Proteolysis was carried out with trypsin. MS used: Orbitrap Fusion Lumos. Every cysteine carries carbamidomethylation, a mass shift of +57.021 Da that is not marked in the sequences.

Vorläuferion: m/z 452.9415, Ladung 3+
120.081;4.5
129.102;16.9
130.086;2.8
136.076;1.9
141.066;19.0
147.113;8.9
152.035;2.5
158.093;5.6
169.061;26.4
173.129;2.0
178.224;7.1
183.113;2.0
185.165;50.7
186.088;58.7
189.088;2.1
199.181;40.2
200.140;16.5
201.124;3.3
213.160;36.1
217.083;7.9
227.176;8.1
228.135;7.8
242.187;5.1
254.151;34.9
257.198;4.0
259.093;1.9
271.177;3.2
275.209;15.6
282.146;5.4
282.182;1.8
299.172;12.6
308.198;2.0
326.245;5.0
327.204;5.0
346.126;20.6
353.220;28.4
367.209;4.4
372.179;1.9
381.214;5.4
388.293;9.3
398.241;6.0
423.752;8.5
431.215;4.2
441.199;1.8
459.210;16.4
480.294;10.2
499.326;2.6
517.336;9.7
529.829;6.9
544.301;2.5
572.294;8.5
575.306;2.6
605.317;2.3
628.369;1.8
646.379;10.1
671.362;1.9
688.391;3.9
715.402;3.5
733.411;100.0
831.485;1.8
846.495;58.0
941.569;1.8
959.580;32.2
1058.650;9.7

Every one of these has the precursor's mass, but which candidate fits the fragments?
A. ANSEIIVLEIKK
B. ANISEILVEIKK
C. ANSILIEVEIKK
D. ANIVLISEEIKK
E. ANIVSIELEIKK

D, i.e. ANIVLISEEIKK.

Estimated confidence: 99%
Assigned peaks: {"147.113": "y1 +K", "275.209": "y2 +K", "388.293": "y3 +I", "517.336": "y4 +E", "646.379": "y5 +E", "733.411": "y6 +S", "367.209": "y6^2+", "846.495": "y7 +I", "423.752": "y7^2+", "959.580": "y8 +L", "480.294": "y8^2+", "1058.650": "y9 +V", "529.829": "y9^2+", "186.088": "b2 +AN", "299.172": "b3 +I", "398.241": "b4 +V", "129.102": "y1-H2O", "130.086": "y1-NH3", "257.198": "y2-H2O", "499.326": "y4-H2O", "628.369": "y5-H2O", "715.402": "y6-H2O", "941.569": "y8-H2O", "169.061": "b2-NH3", "282.146": "b3-NH3", "381.214": "b4-NH3", "158.093": "a2", "271.177": "a3", "173.129": "int. IS-CO", "183.113": "int. IS-H2O", "185.165": "int. IV-CO", "189.088": "int. SE-CO", "199.181": "int. LI-CO", "200.140": "int. NI-CO", "201.124": "int. IS", "213.160": "int. IV", "217.083": "int. SE", "227.176": "int. LI", "228.135": "int. NI", "242.187": "int. IK", "259.093": "int. EE", "326.245": "int. IVL", "327.204": "int. NIV", "346.126": "int. SEE", "372.179": "int. EEI", "459.210": "int. ISEE"}